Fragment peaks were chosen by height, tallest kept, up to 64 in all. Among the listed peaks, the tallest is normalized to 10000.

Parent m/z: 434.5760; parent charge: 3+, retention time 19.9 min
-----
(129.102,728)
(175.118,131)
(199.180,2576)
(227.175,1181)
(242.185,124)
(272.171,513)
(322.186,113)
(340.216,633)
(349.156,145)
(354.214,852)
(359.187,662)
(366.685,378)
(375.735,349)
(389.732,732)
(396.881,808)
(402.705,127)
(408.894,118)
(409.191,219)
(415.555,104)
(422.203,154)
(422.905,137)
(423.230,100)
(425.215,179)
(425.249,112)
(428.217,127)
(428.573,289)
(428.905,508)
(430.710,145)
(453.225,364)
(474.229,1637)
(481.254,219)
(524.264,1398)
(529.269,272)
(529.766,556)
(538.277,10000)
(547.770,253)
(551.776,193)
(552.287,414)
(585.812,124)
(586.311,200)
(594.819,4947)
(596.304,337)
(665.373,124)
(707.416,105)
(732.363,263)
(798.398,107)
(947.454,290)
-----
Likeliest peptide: ILKSQHAAMFR, probability 99%
PTMs: none | Theoretical neutral mass: 1300.7074 Da | Mass error: -1.0 ppm | Residues the ladder does not order: none
Annotated peaks:
-----
(129.102,728) (none)
(175.118,131) (y1)
(199.180,2576) (a2)
(227.175,1181) (b2)
(242.185,124) (int LK)
(272.171,513) (none)
(322.186,113) (y2)
(340.216,633) (none)
(349.156,145) (none)
(354.214,852) (b6++)
(359.187,662) (y9+++)
(366.685,378) (y6++)
(375.735,349) (none)
(389.732,732) (b7++)
(396.881,808) (y10+++)
(402.705,127) (none)
(408.894,118) (none)
(409.191,219) (none)
(415.555,104) (none)
(422.203,154) (y7-NH3++)
(422.905,137) (none)
(423.230,100) (none)
(425.215,179) (none)
(425.249,112) (b8++)
(428.217,127) (none)
(428.573,289) (p-H2O+++)
(428.905,508) (p-NH3+++)
(430.710,145) (y7++)
(453.225,364) (y3)
(474.229,1637) (y8++)
(481.254,219) (int KSQH)
(524.264,1398) (y4)
(529.269,272) (y9-H2O++)
(529.766,556) (y9-NH3++)
(538.277,10000) (y9++)
(547.770,253) (none)
(551.776,193) (none)
(552.287,414) (none)
(585.812,124) (y10-H2O++)
(586.311,200) (y10-NH3++)
(594.819,4947) (y10++)
(596.304,337) (none)
(665.373,124) (none)
(707.416,105) (b6)
(732.363,263) (y6)
(798.398,107) (none)
(947.454,290) (y8)
-----

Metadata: Sample details: run type: standard. MS/MS fragmentation: HCD. These are synthetic peptides, not a digest.